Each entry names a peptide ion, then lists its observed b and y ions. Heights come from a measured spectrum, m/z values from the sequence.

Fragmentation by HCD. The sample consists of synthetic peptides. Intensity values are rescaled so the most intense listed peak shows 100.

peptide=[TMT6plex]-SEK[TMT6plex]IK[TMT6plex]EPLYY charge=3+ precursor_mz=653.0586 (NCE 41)
182.081 49 y1
317.202 49 b1
345.145 76 y2
402.255 62 b3++
446.245 78 b2
458.797 40 b4++
521.295 18 y6++
555.281 31 y4
637.426 56 b5++
701.947 100 b6++
750.474 62 b7++
803.503 69 b3
807.016 31 b8++
820.987 18 y9++
916.587 36 b4
1041.582 22 y6

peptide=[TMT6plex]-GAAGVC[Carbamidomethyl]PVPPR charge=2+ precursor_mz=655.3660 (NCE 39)
175.119 39 y1
272.172 14 y2
287.192 24 b1
358.229 26 b2
369.224 72 y3
429.266 17 b3
468.293 2 y4
486.287 37 b4
565.346 23 y5
585.356 72 b5
725.376 16 y6
745.386 100 b6
824.445 4 y7
842.439 11 b7
881.466 18 y8
941.508 51 b8
952.503 16 y9
1023.540 9 y10

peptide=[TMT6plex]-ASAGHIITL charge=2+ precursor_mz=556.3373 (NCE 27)
233.150 8 y2
327.182 57 b5++
346.234 4 y3
383.724 100 b6++
440.266 68 b7++
490.790 33 b8++
516.298 3 b4
653.357 17 b5
766.441 10 b6
879.525 2 b7

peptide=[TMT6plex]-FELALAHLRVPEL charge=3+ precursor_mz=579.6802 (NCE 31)
132.102 13 y1
358.197 26 y3
432.259 48 y7++
467.777 12 y8++
506.281 32 b2
562.837 6 b8++
613.367 23 y5
616.380 4 y11++
619.365 26 b3
640.887 36 b9++
690.402 100 b4
726.451 45 y6
803.486 65 b5
863.510 43 y7
874.524 52 b6
934.547 25 y8

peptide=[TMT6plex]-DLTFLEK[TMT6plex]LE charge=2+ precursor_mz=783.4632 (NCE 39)
345.197 100 b1
458.281 40 b2
559.329 48 b3
618.402 33 y3
653.395 40 b7++
706.397 43 b4
709.937 16 b8++
747.445 24 y4
819.481 28 b5
860.529 16 y5
948.524 30 b6
1007.597 15 y6
1108.645 11 y7
1221.729 10 y8